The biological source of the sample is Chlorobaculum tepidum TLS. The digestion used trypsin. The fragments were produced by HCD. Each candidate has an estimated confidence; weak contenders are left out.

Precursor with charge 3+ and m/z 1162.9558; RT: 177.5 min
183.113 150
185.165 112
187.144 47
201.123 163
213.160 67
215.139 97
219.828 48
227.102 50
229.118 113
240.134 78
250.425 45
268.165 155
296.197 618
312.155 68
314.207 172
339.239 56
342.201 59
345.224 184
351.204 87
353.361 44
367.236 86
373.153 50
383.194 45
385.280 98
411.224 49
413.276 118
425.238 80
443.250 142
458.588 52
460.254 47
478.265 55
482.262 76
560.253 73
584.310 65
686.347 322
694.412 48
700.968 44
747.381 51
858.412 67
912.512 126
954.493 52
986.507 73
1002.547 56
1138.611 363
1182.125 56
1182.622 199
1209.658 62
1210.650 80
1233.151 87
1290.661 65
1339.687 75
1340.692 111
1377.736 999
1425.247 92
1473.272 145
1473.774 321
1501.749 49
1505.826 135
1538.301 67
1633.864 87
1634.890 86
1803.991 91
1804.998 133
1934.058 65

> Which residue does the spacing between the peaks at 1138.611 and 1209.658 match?
Gap 71.047: alanine (A), residue mass 71.037.

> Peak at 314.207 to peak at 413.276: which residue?
Observed 99.069, residue mass 99.068, matched to valine (V).

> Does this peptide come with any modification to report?
No, none.

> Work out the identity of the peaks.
[(345.224, "y3 +VAR"), (460.254, "y4 +D"), (686.347, "y6 +PE"), (912.512, "y8 +LL"), (1138.611, "y10 +PE"), (1209.658, "y11 +A"), (1377.736, "y13 +PA"), (1505.826, "y14 +K"), (1803.991, "y17 +GLQ"), (1182.125, "y21 2+"), (1339.687, "y24 2+ +VDT"), (1473.272, "y27 2+ +PGI"), (201.123, "b2 +VT"), (314.207, "b3 +L"), (413.276, "b4 +V"), (183.113, "b2-H2O"), (296.197, "b3-H2O"), (385.280, "a4"), (185.165, "int LV-CO"), (187.144, "int TL-CO"), (213.160, "int LV"), (215.139, "int TL"), (227.102, "int EP"), (229.118, "int VE"), (240.134, "int PAA"), (268.165, "int PGI"), (342.201, "int LVE"), (367.236, "int PGIV"), (373.153, "int WEG"), (383.194, "int VEPG"), (411.224, "int APEL"), (443.250, "int TLVE"), (482.262, "int PGIVD"), (560.253, "int PFWE"), (1473.774, "y27 2+ isotope"), (1804.998, "y17 isotope")]

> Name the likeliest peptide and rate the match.
VTLVEPGIVDTPFWEGLQKPAAPELLPEDVAR, 99%

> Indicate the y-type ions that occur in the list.
y3, y4, y6, y8, y10, y11, y13, y14, y17, y21, y24 and y27.

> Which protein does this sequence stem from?
Oxidoreductase, short-chain dehydrogenase/reductase family (CT1308, Q8KCV2), residues 179 to 210.

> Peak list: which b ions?
b2, b3 and b4.